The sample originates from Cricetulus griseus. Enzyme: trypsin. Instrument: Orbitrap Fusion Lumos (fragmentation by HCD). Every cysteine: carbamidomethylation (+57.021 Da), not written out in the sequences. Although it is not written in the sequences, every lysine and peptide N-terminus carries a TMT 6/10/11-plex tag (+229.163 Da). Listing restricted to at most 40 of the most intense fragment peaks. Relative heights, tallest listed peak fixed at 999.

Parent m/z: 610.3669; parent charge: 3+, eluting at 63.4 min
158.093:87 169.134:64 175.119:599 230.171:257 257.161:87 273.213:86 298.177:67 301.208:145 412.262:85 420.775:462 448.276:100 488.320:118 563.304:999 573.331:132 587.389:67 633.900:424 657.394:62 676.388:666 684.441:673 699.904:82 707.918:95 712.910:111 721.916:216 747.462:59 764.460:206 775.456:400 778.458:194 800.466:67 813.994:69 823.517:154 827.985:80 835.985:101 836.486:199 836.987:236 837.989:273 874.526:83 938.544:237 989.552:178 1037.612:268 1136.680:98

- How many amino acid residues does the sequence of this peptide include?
  A total of 14 residues.

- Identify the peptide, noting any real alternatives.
  AFDLVVDRPVTLVR
Assignment confidence: very strong, 99%

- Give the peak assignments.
  b3 (563.30); y6 (684.44); b4 (676.39); y1 (175.12); y7^2 (420.78); y11^2 (633.90); b5 (775.46); y9-NH3 (1037.61); intact tag (230.17); y8-NH3 (938.54); b11^2 (721.92); b12^2 (778.46); b7 (989.55); y7-NH3 (823.52); b1 (301.21); b8^2 (573.33); y4 (488.32); b11-H2O^2 (712.91); b2 (448.28); y10-NH3 (1136.68); y1-NH3 (158.09); y2-NH3 (257.16); a1 (273.21); y7-NH3^2 (412.26); b6 (874.53); b13^2 (827.99); PVT internal (298.18); y5 (587.39); a5 (747.46)

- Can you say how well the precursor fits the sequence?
  Calculated m/z: 610.3664; error: +0.8 ppm.